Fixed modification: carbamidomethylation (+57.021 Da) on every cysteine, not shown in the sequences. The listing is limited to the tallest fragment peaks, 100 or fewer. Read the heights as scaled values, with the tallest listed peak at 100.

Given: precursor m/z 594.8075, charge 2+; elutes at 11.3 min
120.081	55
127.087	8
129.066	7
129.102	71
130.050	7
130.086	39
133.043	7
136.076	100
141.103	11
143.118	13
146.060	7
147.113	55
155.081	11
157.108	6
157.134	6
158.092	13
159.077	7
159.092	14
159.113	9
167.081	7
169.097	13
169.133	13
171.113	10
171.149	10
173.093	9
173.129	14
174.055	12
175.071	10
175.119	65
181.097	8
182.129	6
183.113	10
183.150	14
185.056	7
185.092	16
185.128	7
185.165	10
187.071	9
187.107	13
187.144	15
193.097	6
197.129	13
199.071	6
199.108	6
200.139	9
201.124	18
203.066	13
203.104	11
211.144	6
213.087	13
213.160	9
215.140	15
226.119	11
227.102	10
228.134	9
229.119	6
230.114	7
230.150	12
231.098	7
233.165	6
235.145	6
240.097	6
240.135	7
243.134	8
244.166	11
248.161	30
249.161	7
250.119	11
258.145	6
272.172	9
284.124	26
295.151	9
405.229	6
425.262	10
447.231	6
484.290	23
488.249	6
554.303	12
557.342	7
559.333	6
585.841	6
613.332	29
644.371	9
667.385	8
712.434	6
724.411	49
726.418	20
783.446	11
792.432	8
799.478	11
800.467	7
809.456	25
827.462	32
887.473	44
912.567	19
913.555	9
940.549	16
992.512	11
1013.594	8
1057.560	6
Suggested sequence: DSVYGLELHR
Assignment confidence: almost certain, 99%
Modified residues: none; Formula: C52H81N15O17; Cleavages seen: 7 of 9; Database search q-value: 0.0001; Protein match: Spindlin-4 (SPIN4, Q56A73); Position in protein: 82-91
Explained peaks: 136.076 [Imm-Y] | 157.108 [y1-H2O] | 158.092 [y1-NH3] | 175.071 [a2] | 175.119 [y1] | 185.056 [b2-H2O] | 203.066 [b2] | 284.124 [b3-H2O] | 295.151 [y2-NH3] | 425.262 [y3] | 554.303 [y4] | 667.385 [y5] | 724.411 [y6] | 887.473 [y7]

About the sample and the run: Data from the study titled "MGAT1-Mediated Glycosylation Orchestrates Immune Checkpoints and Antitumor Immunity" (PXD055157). The sample was obtained from Homo sapiens. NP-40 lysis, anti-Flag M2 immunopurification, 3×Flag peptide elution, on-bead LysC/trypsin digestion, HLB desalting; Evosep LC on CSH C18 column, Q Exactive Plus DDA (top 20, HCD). The sample: strain: MDA-MB-468; material: cell lysate; extract: anti-Flag immunopurification, on-bead digest. Digest: trypsin. Mass spectrometer: Q Exactive Plus. Fragmentation method: HCD.